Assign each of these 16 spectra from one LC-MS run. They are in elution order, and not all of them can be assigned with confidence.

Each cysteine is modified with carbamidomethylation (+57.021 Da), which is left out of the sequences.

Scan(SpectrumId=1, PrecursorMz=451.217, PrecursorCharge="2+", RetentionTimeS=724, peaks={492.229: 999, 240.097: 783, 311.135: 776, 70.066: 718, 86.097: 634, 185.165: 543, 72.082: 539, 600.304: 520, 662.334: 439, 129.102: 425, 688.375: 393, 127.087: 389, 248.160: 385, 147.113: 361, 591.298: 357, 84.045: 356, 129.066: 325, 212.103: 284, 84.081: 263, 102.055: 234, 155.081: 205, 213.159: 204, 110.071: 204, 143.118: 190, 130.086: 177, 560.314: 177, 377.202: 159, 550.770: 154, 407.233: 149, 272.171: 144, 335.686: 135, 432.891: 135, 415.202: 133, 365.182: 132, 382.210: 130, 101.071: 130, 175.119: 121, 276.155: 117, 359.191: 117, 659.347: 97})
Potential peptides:
* [Gln->pyro-Glu]-QQAVDETK (99%)
Elemental formula: C37H60N10O16
Protein: MYND-type zinc finger-containing chromatin reader ZMYND8 (ZMYND8, Q9ULU4)
Peaks accounted for:
147.113	y1
248.160	y2
377.202	y3
492.229	y4
591.298	y5
662.334	y6
240.097	b2
311.135	b3
129.102	y1-H2O
130.086	y1-NH3
359.191	y3-H2O
84.045	a1
212.103	a2
72.082	imm(V)
84.081	imm(K-NH3)
101.071	imm(Q)
102.055	imm(E)

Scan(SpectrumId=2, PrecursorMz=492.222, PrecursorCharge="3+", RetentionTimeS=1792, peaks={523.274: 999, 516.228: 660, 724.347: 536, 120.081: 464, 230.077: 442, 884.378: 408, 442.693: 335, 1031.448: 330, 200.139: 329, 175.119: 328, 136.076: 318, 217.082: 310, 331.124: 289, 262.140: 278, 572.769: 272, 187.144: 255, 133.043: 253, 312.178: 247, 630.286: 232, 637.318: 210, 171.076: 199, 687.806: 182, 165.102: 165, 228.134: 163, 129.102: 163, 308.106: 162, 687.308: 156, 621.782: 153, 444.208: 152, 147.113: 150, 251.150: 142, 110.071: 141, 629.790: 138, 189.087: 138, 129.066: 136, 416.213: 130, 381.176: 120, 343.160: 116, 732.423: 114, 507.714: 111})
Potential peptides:
* TN[Deamidated]NIFCSNPNHR (95%)
Elemental formula: C60H91N21O21S
Protein: Protein PML (PML, P29590)
Peaks accounted for:
175.119	y1
312.178	y2
523.274	y4
262.140	y4²⁺
637.318	y5
724.347	y6
884.378	y7
442.693	y7²⁺
1031.448	y8
516.228	y8²⁺
572.769	y9²⁺
629.790	y10²⁺
687.308	y11²⁺
217.082	b2
331.124	b3
444.208	b4
507.714	y8-NH3²⁺
189.087	a2
416.213	a4
200.139	NI-CO internal
228.134	NI internal
230.077	N[Deamidated]N internal
308.106	FC internal
343.160	N[Deamidated]NI internal
110.071	imm(H)
120.081	imm(F)
133.043	imm(C(cam))
687.806	y11²⁺+i

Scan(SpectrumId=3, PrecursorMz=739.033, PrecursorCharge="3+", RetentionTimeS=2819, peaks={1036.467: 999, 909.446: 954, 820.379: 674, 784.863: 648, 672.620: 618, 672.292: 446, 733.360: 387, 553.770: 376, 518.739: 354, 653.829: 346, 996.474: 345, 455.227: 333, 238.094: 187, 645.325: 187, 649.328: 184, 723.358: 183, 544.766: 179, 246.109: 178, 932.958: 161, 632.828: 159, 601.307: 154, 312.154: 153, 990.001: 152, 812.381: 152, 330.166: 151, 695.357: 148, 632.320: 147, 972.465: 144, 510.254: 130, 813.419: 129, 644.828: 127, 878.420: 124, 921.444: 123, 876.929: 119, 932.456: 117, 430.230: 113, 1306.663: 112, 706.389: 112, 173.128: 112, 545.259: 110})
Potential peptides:
* [Carbamyl]-GHLSRPEAQSLSPYTTSANR (90%)
Elemental formula: C92H147N31O33
Protein: Metastasis-associated protein MTA2 (MTA2, O94776)
Peaks accounted for:
649.328	y6
812.381	y7
909.446	y8
455.227	y8²⁺
996.474	y9
932.958	y17²⁺
238.094	b2
510.254	b9²⁺
553.770	b10²⁺
1306.663	b12
653.829	b12²⁺
544.766	b10-H2O²⁺
545.259	b10-NH3²⁺
601.307	b11-H2O²⁺
644.828	b12-H2O²⁺
645.325	b12-NH3²⁺
733.360	precursor-NH3³⁺

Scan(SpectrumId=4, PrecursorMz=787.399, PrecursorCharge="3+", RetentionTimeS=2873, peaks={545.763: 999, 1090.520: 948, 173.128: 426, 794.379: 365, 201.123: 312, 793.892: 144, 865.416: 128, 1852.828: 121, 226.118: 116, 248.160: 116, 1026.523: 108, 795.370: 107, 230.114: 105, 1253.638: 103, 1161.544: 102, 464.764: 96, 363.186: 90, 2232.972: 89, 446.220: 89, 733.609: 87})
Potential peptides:
* TVTSGSIQPVTQAPQAGQM[Oxidation]VDTK (90%)
Elemental formula: C98H166N28O37S
Protein: Rab11 family-interacting protein 5 (RAB11FIP5, Q9BXF6)
Peaks accounted for:
248.160	y2
363.186	y3
794.379	y7
865.416	y8
1090.520	y10
545.763	y10²⁺
1161.544	y11
793.892	y15²⁺
201.123	b2
446.220	b5
1026.523	y10-CH4SO
1253.638	b13-NH3
173.128	a2
226.118	QP internal
230.114	TQ internal

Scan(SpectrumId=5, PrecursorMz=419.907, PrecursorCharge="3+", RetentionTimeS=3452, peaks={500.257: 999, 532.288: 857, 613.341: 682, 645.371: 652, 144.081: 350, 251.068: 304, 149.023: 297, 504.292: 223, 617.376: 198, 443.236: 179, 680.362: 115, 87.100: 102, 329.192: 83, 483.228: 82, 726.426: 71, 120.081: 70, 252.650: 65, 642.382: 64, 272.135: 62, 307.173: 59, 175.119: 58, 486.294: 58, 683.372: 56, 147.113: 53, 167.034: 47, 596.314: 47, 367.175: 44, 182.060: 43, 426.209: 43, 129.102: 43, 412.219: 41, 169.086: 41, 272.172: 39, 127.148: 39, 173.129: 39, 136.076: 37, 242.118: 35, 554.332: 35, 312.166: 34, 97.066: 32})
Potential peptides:
* RDFIILGNGPR (99%)
Elemental formula: C56H92N18O15
Protein: Zinc finger protein 462 (ZNF462, Q96JM2)
Peaks accounted for:
175.119	y1
272.172	y2
329.192	y3
443.236	y4
500.257	y5
613.341	y6
307.173	y6²⁺
726.426	y7
272.135	b2
532.288	b4
645.371	b5
312.166	y3-NH3
426.209	y4-NH3
483.228	y5-NH3
242.118	y5-NH3²⁺
596.314	y6-NH3
504.292	a4
617.376	a5
120.081	imm(F)

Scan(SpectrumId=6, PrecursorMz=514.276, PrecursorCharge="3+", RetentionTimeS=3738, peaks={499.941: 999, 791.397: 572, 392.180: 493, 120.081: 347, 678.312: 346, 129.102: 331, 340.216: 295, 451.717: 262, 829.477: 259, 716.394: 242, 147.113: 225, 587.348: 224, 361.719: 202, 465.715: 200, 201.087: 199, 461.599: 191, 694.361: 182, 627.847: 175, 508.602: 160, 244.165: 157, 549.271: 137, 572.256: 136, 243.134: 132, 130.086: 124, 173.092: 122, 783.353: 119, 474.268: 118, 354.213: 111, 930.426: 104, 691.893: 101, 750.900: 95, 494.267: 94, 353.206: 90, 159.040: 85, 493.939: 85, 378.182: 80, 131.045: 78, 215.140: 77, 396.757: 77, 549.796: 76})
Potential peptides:
* [Carbamyl]-DKRPPILECLEK (99%)
Elemental formula: C66H113N19O21S
Protein: Remodeling and spacing factor 1 (RSF1, Q96T23)
Peaks accounted for:
147.113	y1
549.271	y4
678.312	y5
791.397	y6
549.796	y9²⁺
627.847	y10²⁺
691.893	y11²⁺
461.599	y11³⁺
159.040	b1
129.102	y1-H2O
130.086	y1-NH3
131.045	a1
508.602	precursor-NH3³⁺

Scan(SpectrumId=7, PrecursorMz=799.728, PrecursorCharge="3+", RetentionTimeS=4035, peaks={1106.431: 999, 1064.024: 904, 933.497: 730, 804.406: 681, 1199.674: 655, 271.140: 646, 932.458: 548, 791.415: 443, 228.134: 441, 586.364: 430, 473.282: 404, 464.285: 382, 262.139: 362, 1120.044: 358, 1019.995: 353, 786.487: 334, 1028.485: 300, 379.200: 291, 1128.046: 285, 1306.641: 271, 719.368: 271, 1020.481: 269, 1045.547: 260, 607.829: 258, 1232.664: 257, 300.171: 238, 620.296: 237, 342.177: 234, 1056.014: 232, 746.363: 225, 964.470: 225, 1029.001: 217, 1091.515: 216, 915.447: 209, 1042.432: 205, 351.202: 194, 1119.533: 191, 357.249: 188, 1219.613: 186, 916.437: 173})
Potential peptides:
* [Carbamyl]-VQAQENAHGLSSSLQSNELVDK (90%)
Elemental formula: C98H161N31O39
Protein: Zinc finger CCHC domain-containing protein 7 (ZCCHC7, Q8N3Z6)
Peaks accounted for:
262.139	y2
804.406	y7
932.458	y8
1045.547	y9
1219.613	y11
1306.641	y12
964.470	y18²⁺
1028.485	y19²⁺
1064.024	y20²⁺
1128.046	y21²⁺
271.140	b2
342.177	b3
1091.515	b10
915.447	y8-NH3
1019.995	y19-NH3²⁺
1119.533	y21-NH3²⁺
1120.044	y21-NH3²⁺+i

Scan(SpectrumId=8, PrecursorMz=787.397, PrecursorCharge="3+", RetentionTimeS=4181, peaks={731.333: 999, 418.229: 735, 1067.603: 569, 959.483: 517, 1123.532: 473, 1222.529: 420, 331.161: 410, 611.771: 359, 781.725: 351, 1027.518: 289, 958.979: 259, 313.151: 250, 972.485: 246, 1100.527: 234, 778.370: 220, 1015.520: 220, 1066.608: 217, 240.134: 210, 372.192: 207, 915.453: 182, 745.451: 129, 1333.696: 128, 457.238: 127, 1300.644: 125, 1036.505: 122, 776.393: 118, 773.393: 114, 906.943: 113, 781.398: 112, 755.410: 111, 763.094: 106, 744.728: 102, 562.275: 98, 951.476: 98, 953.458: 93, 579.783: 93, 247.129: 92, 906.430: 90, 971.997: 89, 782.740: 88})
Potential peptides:
* [Carbamyl]-SSLLASRYDSPINSASHIPSSK (90%)
Elemental formula: C100H162N30O36
Protein: Actin-binding LIM protein 1 (ABLIM1, O14639)
Peaks accounted for:
418.229	y4
755.410	y7
457.238	y9²⁺
1027.518	y10
958.979	y18²⁺
1015.520	y19²⁺
331.161	b3
1036.505	b9
1123.532	b10
562.275	b10²⁺
1333.696	b12
915.453	b17²⁺
971.997	b18²⁺
313.151	b3-H2O
906.430	b17-H2O²⁺
906.943	b17-NH3²⁺
781.398	precursor-H2O³⁺
781.725	precursor-NH3³⁺
959.483	y18²⁺+i

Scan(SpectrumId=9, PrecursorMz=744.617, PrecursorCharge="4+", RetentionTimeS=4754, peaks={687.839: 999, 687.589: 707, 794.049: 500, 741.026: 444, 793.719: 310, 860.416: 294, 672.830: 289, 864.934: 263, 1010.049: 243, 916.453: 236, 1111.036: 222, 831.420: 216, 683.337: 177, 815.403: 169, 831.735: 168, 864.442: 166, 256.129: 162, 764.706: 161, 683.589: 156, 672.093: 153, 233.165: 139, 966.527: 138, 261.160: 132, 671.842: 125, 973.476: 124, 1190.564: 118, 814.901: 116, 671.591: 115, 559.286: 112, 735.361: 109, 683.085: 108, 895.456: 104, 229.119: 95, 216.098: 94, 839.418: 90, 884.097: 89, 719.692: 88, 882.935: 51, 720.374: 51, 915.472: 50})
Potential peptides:
* DLPASLSAPMSAAHQLQAM[Oxidation]HAQSAELQR (70%)
* DLPASLSAPM[Oxidation]SAAHQLQAMHAQSAELQR (20%)
These differ only in where the modification sits.
Protein: Atrophin-1 (ATN1, P54259)
Peaks accounted for, assuming the first:
1111.036	y20²⁺
741.026	y20³⁺
764.706	y21³⁺
793.719	y22³⁺
860.416	y24³⁺
884.097	y25³⁺
916.453	y26³⁺
687.589	y26⁴⁺
229.119	b2
895.456	b18²⁺
256.129	PAS internal
687.839	y26⁴⁺+i
794.049	y22³⁺+i

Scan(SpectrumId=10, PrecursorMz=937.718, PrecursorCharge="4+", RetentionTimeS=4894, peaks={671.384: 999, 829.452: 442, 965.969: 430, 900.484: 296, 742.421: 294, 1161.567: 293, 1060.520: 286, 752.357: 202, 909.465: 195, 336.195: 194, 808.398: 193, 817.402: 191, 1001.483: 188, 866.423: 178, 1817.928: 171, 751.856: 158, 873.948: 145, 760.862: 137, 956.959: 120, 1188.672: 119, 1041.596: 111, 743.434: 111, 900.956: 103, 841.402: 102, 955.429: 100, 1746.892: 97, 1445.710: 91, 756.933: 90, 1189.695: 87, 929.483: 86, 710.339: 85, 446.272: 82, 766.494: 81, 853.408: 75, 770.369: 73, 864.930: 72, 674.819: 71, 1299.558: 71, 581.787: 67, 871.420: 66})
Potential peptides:
* YRVLSSCPQAGEATLLAPSTEAGGGLTCASAPQGTLR (90%)
Elemental formula: C157H259N47O55S2
Protein: DNA-directed RNA polymerase I subunit RPA34 (POLR1G, O15446)
Peaks accounted for:
446.272	y4
671.384	y6
336.195	y6²⁺
742.421	y7
829.452	y8
900.484	y9
1060.520	y10
1161.567	y11
1445.710	y15
965.969	y20²⁺
1001.483	y21²⁺
866.423	b7
581.787	b10²⁺
674.819	b12²⁺
710.339	b13²⁺
760.862	b14²⁺
817.402	b15²⁺
1746.892	b16
873.948	b16²⁺
1817.928	b17
909.465	b17²⁺
956.959	y20-H2O²⁺
751.856	b14-H2O²⁺
808.398	b15-H2O²⁺
900.956	b17-NH3²⁺
752.357	b14-H2O²⁺+i

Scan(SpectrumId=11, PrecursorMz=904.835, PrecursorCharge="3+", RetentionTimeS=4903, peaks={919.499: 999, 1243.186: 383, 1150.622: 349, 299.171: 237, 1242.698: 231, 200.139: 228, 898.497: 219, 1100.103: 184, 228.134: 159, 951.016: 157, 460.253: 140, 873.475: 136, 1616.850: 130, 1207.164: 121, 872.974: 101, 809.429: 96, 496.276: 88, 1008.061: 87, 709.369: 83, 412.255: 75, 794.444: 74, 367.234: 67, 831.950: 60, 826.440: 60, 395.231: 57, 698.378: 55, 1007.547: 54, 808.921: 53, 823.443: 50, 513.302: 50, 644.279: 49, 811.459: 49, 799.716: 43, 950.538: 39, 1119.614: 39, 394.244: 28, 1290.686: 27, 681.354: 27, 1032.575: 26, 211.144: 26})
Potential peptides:
* QVAITGQLGVKPQTGNSIPLTATNFR as its M+1 isotope (90%)
Elemental formula: C119H199N35O37
Protein: Nuclear factor related to kappa-B-binding protein (NFRKB, Q6P4R8)
Peaks accounted for:
709.369	y6
919.499	y8
460.253	y8²⁺
1032.575	y9
1119.614	y10
1290.686	y12
1616.850	y15
808.921	y15²⁺
872.974	y16²⁺
951.016	y18²⁺
1007.547	y19²⁺
1100.103	y21²⁺
1150.622	y22²⁺
1207.164	y23²⁺
1242.698	y24²⁺
228.134	b2
299.171	b3
412.255	b4
513.302	b5
698.378	b7
811.459	b8
394.244	b4-H2O
395.231	b4-NH3
496.276	b5-NH3
681.354	b7-NH3
794.444	b8-NH3
950.538	b10-NH3
831.950	b17-NH3²⁺
200.139	a2
898.497	precursor-H2O³⁺
211.144	IP internal
809.429	y15²⁺+i
873.475	y16²⁺+i

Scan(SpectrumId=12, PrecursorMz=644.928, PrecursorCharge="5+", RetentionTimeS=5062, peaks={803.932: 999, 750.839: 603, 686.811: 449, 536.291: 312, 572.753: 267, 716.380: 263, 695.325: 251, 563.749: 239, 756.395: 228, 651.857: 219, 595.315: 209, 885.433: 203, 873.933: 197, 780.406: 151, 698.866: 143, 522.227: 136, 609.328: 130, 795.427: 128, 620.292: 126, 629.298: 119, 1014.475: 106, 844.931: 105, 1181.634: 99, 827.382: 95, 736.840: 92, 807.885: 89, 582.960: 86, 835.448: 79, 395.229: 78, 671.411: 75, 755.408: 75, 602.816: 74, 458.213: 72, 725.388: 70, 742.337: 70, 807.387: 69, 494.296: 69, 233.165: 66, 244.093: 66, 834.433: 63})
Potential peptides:
* GERHFAESETLDQLPLTNPEHFGTPVIGK as its M+1 isotope (90%)
Elemental formula: C143H219N39O46
Protein: AT-rich interactive domain-containing protein 4B (ARID4B, Q4LE39)
Peaks accounted for:
671.411	y7
1181.634	y11
698.866	y13²⁺
755.408	y14²⁺
803.932	y15²⁺
536.291	y15³⁺
827.382	b7
522.227	b9²⁺
572.753	b10²⁺
629.298	b11²⁺
686.811	b12²⁺
458.213	b12³⁺
750.839	b13²⁺
807.387	b14²⁺
795.427	y15-NH3²⁺
563.749	b10-H2O²⁺
620.292	b11-H2O²⁺
742.337	b13-NH3²⁺
244.093	DQ internal
807.885	b14²⁺+i

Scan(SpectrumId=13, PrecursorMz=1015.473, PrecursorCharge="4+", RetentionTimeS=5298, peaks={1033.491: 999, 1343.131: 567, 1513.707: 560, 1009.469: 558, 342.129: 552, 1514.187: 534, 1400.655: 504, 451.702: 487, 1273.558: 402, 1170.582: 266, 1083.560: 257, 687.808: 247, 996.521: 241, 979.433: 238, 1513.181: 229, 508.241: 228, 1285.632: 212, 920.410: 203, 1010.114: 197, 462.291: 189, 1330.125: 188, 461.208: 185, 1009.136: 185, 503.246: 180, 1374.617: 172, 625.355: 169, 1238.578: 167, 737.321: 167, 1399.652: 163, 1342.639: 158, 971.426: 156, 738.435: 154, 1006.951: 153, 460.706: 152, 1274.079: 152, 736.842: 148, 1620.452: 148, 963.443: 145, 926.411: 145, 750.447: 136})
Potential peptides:
* AHVEHMQSLPEDPLETSKEEEELNDSSEELYTTIK as its M+1 isotope (55%)
* AHVEHMQSLPEDPLETSKEEEELN[Deamidated]DSSEELYTTIK (35%)
A deamidated peptide is hard to tell from a heavier isotope of the unmodified one.
Protein: PR domain zinc finger protein 2 (PRDM2, Q13029)
Peaks accounted for, assuming the first:
462.291	y4
625.355	y5
738.435	y6
996.521	y8
1083.560	y9
1170.582	y10
1285.632	y11
1399.652	y12
1342.639	y23²⁺
1513.181	y26²⁺
1009.136	y26³⁺
920.410	b8
460.706	b8²⁺
1033.491	b9
1374.617	b12
687.808	b12²⁺
1273.558	b22²⁺
1330.125	b23²⁺
963.443	b25³⁺
451.702	b8-H2O²⁺
508.241	b9-H2O²⁺
342.129	PED internal
461.208	b8²⁺+i
1009.469	y26³⁺+i
1343.131	y23²⁺+i
1400.655	y12+i

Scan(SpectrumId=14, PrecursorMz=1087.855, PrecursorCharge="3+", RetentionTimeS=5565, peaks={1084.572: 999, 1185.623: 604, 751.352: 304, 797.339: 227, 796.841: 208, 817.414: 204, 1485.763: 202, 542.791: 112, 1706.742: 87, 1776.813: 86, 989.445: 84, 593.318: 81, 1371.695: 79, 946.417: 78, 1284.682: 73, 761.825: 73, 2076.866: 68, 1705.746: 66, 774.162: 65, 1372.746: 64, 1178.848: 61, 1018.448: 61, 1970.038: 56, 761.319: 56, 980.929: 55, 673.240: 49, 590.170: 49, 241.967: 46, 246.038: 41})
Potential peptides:
* FSDNYYRAEM[Oxidation]IDALANSVTPAVSVNNEVR (90%)
Elemental formula: C140H217N39O49S
Protein: Transcription initiation factor TFIID subunit 2 (TAF2, Q6P1X5)
Peaks accounted for:
817.414	y7
1084.572	y10
542.791	y10²⁺
1185.623	y11
593.318	y11²⁺
1284.682	y12
1485.763	y14
946.417	b7
761.319	b12²⁺
796.841	b13²⁺
1705.746	b14
1776.813	b15
989.445	b17²⁺
980.929	b17-NH3²⁺
761.825	b12²⁺+i
797.339	b13²⁺+i
1706.742	b14+i

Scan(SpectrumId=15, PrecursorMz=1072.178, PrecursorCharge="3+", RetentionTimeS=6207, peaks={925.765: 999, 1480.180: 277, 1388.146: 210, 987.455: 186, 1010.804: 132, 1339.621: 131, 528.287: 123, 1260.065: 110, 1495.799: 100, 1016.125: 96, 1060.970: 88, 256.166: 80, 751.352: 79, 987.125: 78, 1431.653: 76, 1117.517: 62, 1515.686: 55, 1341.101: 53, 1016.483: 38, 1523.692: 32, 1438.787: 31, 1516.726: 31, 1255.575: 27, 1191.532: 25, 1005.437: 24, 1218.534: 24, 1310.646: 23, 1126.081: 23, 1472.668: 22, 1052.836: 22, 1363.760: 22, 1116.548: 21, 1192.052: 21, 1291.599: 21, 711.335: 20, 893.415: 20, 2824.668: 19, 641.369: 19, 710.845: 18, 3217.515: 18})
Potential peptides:
* ALAPSPPAEFIYYCVDEDELQPYTNRR (90%)
Elemental formula: C144H212N36O46S
Protein: Methyl-CpG-binding domain protein 1 (MBD1, Q9UIS9)
Peaks accounted for:
710.845	y11²⁺
1060.970	y16²⁺
1117.517	y17²⁺
1255.575	y19²⁺
1339.621	y21²⁺
1388.146	y22²⁺
1431.653	y23²⁺
1480.180	y24²⁺
987.125	y24³⁺
1515.686	y25²⁺
1010.804	y25³⁺
256.166	b3
987.455	y24³⁺+i

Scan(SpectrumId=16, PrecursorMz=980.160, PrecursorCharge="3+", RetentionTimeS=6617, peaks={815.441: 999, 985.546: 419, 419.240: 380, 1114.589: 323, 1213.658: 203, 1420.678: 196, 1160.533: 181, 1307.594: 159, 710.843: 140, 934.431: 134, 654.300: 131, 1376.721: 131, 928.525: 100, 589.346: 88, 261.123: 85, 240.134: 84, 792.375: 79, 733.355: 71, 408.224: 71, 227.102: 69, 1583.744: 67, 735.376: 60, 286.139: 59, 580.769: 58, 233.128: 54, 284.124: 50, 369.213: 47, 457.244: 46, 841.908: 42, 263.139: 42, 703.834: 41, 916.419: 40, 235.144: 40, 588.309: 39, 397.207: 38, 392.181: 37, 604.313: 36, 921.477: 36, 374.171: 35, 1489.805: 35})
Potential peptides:
* [Carbamyl]-VPYPVFESNPEFLYVEGLPEGIPFR (90%)
Elemental formula: C141H200N30O39
Protein: General transcription factor II-I (GTF2I, P78347)
Peaks accounted for:
419.240	y3
589.346	y5
815.441	y7
408.224	y7²⁺
928.525	y8
985.546	y9
1114.589	y10
1213.658	y11
1376.721	y12
1489.805	y13
240.134	b2
227.102	PE internal
233.128	PY-CO internal
235.144	YV-CO internal
261.123	PY internal
263.139	YV internal
284.124	PEG internal
286.139	VEG internal
374.171	PEF internal
392.181	YVE internal
397.207	EGLP internal
457.244	PYPV internal
604.313	PYPVF internal
733.355	PYPVFE internal

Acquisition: The origin of the sample is Homo sapiens. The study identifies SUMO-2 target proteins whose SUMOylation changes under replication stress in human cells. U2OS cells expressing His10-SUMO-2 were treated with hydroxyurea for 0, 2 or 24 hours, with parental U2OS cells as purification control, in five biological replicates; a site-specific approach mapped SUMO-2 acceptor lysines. Recorded for this sample: strain: U2OS; treatment: hydroxyurea; time: 2 h; extract: His10-SUMO-2 conjugate purification (denaturing). Enzyme: trypsin. Fragmentation: HCD.